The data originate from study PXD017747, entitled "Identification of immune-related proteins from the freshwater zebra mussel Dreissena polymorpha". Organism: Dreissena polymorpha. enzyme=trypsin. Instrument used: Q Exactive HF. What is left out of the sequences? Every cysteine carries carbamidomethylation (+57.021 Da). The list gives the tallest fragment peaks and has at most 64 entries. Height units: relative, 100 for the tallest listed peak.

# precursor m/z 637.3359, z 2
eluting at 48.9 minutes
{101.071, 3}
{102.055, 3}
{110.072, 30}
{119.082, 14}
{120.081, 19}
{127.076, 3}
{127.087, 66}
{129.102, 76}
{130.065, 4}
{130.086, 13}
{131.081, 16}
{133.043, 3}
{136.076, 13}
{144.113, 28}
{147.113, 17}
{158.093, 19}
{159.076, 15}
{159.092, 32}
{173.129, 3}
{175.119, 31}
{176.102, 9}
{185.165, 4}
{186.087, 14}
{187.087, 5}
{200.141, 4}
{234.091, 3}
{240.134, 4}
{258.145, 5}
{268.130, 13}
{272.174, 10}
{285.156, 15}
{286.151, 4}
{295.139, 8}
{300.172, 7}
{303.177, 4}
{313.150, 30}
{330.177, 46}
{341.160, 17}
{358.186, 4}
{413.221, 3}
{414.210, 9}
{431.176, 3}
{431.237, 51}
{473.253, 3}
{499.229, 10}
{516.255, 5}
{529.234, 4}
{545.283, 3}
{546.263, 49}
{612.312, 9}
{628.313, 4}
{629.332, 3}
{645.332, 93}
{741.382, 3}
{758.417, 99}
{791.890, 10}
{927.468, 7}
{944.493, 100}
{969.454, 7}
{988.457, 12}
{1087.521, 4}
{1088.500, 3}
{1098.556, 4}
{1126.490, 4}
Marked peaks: y1 +R 175.12, y2 +Q 303.18, y3 +Q 431.24, y4 +D 546.26, y5 +V 645.33, y6 +L 758.42, y7 +W 944.49, b2 +SA 159.08, b3 +K(carb) 330.18, b4 +W 516.26, y1-NH3 158.09, y2-NH3 286.15, y3-NH3 414.21, y4-NH3 529.23, y6-NH3 741.38, y7-NH3 927.47, y8-NH3 1098.56, b3-NH3 313.15, b4-NH3 499.23, b5-NH3 612.31, b7-H2O++ 413.22, a2 131.08, WL-CO internal 272.17, WL internal 300.17, K(carb)W internal 358.19, imm Q 101.07, imm W 159.09
Potential peptides:
- SAK(carb)WLVDQQR (0.90)
PTMs: carbamylation on K3 | Calculated mass: 1272.6575 Da | Precursor error: -0.2 ppm | Explained intensity: 60% | Backbone bonds with an ion: 8 of 9 | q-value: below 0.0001 | Measured neutral mass: 1272.657 Da | Residues whose order the peaks leave open: S1-A2